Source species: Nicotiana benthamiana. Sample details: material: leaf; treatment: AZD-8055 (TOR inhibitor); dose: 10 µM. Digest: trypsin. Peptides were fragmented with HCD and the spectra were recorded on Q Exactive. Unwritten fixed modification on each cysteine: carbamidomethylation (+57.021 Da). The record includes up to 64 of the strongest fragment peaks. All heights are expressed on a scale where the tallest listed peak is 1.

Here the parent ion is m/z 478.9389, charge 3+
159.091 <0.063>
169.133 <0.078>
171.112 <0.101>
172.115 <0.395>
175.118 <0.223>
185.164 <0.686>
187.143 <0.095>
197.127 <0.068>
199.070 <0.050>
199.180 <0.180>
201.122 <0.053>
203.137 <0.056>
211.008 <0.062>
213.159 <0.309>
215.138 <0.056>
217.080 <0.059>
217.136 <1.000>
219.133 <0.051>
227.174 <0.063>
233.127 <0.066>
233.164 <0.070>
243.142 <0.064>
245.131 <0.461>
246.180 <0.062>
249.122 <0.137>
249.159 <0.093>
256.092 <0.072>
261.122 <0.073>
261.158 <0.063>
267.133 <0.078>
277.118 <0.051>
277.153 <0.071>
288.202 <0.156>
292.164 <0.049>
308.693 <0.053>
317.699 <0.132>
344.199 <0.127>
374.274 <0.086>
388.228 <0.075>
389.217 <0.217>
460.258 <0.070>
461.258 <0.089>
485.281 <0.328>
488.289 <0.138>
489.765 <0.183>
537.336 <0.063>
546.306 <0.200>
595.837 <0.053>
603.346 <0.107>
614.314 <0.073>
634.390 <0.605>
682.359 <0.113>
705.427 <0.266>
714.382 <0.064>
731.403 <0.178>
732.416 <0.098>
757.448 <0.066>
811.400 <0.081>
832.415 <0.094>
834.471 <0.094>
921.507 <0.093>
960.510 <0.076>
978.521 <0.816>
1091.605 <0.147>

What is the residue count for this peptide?
13 residues in total.

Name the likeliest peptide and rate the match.
MLVIGSEAPYKVK
Confidence: 0.99
Alternatives: none close

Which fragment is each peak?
{"y2": 246.180, "y3": 374.274, "y4": 537.336, "y5": 634.390, "y5^2": 317.699, "y6": 705.427, "y7": 834.471, "y8": 921.507, "y8^2": 461.258, "y9": 978.521, "y9^2": 489.765, "y10": 1091.605, "y10^2": 546.306, "y11^2": 595.837, "b2": 245.131, "b3": 344.199, "y9-H2O": 960.510, "a2": 217.136, "int IG": 171.112, "int LV-CO": 185.164, "int SE-H2O": 199.070, "int LV": 213.159, "int SE": 217.080, "int PY-CO": 233.127, "int PY": 261.122, "int YK": 292.164, "int PYK": 389.217}

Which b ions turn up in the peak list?
b2 and b3.

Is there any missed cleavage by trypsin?
1 skipped, after K11.

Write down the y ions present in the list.
y2, y3, y4, y5, y6, y7, y8, y9, y10 and y11.